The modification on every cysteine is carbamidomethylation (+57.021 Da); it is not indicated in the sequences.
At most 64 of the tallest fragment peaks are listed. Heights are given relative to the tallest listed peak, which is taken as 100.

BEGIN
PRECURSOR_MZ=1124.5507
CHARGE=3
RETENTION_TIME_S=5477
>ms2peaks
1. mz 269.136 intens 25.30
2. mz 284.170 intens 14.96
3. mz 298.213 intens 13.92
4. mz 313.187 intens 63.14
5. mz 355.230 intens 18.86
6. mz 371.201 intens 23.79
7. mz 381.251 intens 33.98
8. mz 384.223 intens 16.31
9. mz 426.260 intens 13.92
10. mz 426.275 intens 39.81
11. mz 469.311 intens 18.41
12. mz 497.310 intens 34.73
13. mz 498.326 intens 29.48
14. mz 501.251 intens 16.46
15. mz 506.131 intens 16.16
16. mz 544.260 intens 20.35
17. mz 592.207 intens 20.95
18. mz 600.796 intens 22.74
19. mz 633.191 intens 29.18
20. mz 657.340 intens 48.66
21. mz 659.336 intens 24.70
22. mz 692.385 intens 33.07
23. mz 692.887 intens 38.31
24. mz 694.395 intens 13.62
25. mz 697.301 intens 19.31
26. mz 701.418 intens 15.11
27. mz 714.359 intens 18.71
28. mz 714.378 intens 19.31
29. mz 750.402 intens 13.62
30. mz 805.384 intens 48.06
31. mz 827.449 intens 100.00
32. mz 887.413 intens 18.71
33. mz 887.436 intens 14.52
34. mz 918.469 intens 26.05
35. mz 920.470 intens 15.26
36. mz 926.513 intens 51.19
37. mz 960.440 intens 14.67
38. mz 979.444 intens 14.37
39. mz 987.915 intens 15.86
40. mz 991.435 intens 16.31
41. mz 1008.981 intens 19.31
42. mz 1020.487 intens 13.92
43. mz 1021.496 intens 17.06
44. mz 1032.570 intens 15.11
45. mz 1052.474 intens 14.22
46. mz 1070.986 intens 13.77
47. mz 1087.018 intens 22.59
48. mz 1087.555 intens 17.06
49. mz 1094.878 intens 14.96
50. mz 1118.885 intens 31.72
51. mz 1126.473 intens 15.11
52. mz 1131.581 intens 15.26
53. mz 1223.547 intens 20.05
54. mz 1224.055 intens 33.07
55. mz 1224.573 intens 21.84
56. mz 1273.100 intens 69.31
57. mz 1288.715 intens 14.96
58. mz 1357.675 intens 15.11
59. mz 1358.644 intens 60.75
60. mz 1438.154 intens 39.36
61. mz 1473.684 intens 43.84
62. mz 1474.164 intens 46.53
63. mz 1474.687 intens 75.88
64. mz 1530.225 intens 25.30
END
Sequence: AGALLACGIVNCGVQNDCDPALALLGDYVSHK 90%
Modifications: only the fixed ones
Formula: C143H231N41O47S3
Theoretical neutral mass: 3370.6108 Da
Matched intensity: 50%
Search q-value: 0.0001
Order not shown by the fragments: A1-L4, N11-N16, D17-D19, P20-L24, G26-V29, H31-K32
Peak labels: 284.170 y2 | 298.213 int(ALL) | 313.187 b4 | 371.201 y3 | 384.223 int(GIVN) | 426.275 b5 | 469.311 a6 | 497.310 b6 | 657.340 b7 | 692.385 y13^2 | 692.887 y13^2 13C | 714.359 b8 | 805.384 y7 | 827.449 b9 | 887.436 y16^2 | 918.469 y8 | 926.513 b10 | 1118.885 precursor-NH3^3 | 1223.547 y22^2 | 1224.055 y22^2 13C | 1273.100 y23^2 | 1438.154 y26^2 | 1473.684 y27^2 | 1530.225 y28^2

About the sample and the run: Sample from Adineta vaga. Conditions of this sample: material: whole animal soluble protein extract. The peptides result from digestion with trypsin. The measurements were made on timsTOF Pro.